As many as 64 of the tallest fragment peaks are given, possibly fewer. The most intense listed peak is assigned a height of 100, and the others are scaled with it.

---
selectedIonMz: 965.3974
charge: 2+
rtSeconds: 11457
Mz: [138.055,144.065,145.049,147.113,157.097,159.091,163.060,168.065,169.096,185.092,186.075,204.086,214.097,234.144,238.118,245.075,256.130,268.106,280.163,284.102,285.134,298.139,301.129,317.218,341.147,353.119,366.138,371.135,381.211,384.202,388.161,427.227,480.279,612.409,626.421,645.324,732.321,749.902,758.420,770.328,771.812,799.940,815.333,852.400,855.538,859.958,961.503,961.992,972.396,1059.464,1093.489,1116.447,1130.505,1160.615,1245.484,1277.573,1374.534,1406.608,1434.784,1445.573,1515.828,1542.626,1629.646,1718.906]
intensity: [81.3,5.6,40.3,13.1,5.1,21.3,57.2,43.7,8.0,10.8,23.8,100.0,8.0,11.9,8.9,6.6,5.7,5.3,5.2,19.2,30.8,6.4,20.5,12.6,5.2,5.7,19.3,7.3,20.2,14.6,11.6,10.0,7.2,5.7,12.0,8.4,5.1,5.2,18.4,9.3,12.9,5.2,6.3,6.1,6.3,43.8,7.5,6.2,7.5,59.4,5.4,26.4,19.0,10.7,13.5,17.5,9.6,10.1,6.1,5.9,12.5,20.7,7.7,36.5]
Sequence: WNSPAEEGSSDC[+58.0055]EVFSK - 99%
PTMs: carboxymethylation on C12 | Monoisotopic mass: 1928.7734 Da | Error: +3.5 ppm | Matched intensity: 25% | Bond coverage: 12 of 16 | Protein's organism: Callithrix jacchus
Marked peaks: [(1116.447, "y10"), (159.091, "imm W"), (1542.626, "y14"), (301.129, "b2"), (381.211, "y3"), (284.102, "b2-NH3"), (1245.484, "y11"), (147.113, "y1"), (771.812, "y14 2+"), (234.144, "y2"), (388.161, "b3"), (1374.534, "y12"), (770.328, "y6"), (238.118, "internal SPA-H2O"), (1629.646, "y15"), (972.396, "y8"), (371.135, "b3-NH3"), (480.279, "y4"), (298.139, "internal PAE"), (815.333, "y15 2+"), (1445.573, "y13"), (256.130, "internal SPA")]

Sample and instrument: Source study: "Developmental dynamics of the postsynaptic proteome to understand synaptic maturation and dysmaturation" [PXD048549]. The study covers Callithrix jacchus and Mus musculus. The sample: health: normal; time: adult; extract: postsynaptic density fraction. Digestion of the proteins employed trypsin. Spectra were acquired by HCD fragmentation; the instrument was Q Exactive HF-X.